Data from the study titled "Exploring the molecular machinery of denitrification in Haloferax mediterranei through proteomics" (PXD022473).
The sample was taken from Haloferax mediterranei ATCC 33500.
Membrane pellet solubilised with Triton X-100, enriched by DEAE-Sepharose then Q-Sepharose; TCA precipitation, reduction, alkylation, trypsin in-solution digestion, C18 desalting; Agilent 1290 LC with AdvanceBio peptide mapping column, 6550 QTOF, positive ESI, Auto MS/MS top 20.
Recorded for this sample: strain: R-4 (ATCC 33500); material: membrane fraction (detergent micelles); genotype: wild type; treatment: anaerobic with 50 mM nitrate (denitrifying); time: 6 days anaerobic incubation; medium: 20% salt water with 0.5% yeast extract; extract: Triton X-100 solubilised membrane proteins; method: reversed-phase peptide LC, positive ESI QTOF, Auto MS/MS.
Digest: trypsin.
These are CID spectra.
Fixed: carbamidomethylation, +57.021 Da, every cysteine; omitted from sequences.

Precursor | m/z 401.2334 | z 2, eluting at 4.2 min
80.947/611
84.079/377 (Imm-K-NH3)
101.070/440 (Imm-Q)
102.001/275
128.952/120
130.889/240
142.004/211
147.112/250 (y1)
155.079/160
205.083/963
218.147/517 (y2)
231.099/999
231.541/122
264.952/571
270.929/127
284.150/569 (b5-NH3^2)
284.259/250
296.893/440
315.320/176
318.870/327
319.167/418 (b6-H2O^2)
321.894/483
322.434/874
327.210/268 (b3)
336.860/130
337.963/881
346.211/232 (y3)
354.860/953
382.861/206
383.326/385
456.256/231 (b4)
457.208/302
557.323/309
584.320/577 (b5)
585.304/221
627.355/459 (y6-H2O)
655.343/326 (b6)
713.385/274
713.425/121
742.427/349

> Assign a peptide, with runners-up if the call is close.
RGIEQAK, probability 85% or anything else, probability 15%

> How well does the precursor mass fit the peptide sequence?
That is an error of +2.2 ppm, since the calculated m/z is 401.2325.

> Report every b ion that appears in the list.
b3, b4, b5 and b6.